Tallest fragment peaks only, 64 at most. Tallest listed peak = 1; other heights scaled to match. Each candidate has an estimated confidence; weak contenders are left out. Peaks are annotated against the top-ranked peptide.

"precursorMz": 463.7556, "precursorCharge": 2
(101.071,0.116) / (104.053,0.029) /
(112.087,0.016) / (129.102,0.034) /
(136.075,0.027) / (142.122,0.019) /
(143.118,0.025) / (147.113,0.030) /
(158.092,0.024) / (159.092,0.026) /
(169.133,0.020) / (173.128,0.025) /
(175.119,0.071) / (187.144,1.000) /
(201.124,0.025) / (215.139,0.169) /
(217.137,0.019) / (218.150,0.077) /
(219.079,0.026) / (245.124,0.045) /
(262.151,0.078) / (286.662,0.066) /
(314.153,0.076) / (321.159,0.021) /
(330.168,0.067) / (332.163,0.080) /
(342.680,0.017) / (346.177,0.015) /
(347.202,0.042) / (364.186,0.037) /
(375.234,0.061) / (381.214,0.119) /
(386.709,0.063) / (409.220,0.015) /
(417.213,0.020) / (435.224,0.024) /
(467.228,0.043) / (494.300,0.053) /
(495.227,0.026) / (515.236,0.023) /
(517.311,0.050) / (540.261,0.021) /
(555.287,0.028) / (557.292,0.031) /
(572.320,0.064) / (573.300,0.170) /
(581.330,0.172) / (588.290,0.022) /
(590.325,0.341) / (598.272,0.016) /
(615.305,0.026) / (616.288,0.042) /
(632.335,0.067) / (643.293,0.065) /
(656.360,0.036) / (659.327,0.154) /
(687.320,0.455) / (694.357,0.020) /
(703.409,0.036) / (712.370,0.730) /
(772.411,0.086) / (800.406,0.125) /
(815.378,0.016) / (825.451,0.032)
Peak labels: y1 = 147.113, y2 = 218.150, y3 = 381.214, y4 = 494.300, y5 = 581.330, y6 = 712.370, y7 = 825.451, b2 = 215.139, b3 = 346.177, y1-18 = 129.102, y2-17 = 201.124, y3-17 = 364.186, y6-18 = 694.357, a2 = 187.144, internal MS = 219.079, internal IMS-18 = 314.153, internal IMS = 332.163, internal SLYA = 435.224, internal MSLY = 495.227, M immonium = 104.053, Y immonium = 136.075
Best match: TIMSLYAK (99%)
Modifications: none
Monoisotopic mass: 925.4943 Da
Mass error: +2.5 ppm
Share of listed intensity explained: 50%
Bond coverage: 7 of 7
From protein: Glucose-6-phosphate isomerase (pgi, B2UNS2)
Protein positions: 2-9
Precursor neutral mass: 925.497 Da
Stretches of unproven order: none
Likely also present: GWRDTAIQSLSR, 3+, precursor 463.91. Ions: y1 = 175.119, y2 = 262.151, y3 = 375.234, b4 = 515.236, y5 = 590.325, b5 = 616.288, b6 = 687.320, y6 = 703.409, b7 = 800.406

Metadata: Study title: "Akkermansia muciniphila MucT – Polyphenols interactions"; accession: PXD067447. Organism(s): Akkermansia muciniphila ATCC BAA-835. Sample details: strain: MucT (ATCC BAA-835); material: cells; medium: basal medium; treatment: vehicle control; time: 21 h. Protease: trypsin. Fragmentation: HCD; instrument: Orbitrap Exploris 480.